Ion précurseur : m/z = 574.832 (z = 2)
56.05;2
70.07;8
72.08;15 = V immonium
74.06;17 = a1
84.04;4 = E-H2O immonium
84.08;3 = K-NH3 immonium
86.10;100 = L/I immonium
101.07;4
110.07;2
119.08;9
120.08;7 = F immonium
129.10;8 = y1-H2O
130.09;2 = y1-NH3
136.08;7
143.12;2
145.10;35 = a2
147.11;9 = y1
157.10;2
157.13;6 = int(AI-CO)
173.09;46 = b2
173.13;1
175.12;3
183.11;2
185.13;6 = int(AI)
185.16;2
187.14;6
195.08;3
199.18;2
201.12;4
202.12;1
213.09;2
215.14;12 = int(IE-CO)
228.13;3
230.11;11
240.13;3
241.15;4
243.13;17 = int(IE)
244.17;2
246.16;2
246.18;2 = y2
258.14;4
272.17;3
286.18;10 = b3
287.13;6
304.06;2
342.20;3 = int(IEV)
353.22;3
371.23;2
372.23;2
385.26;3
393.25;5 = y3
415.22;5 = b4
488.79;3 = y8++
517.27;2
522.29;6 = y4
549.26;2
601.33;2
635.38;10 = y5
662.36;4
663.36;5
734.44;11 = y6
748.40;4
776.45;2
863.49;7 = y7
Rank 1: TAIEVIEFVK
Certainty: firm
Mods: none
Formula: C54H89N11O16
Theoretical neutral mass: 1147.6489 Da
Intensity explained: 72%
Cleavages seen: 8 of 9
Protein: homocitrate synthase (CNAG_00992, J9VTV3)
Protein's organism: Cryptococcus neoformans
Order taken from the database: T1-A2

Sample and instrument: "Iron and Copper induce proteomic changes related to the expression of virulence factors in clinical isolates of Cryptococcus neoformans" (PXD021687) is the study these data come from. The biological source of the sample is Cryptococcus neoformans VNI. Sample details: strain: clinical isolate 2807 (VNI); material: cytoplasmic protein extract of yeast cells; medium: minimal medium. The proteins were cleaved with trypsin. Data acquired on Q Exactive HF.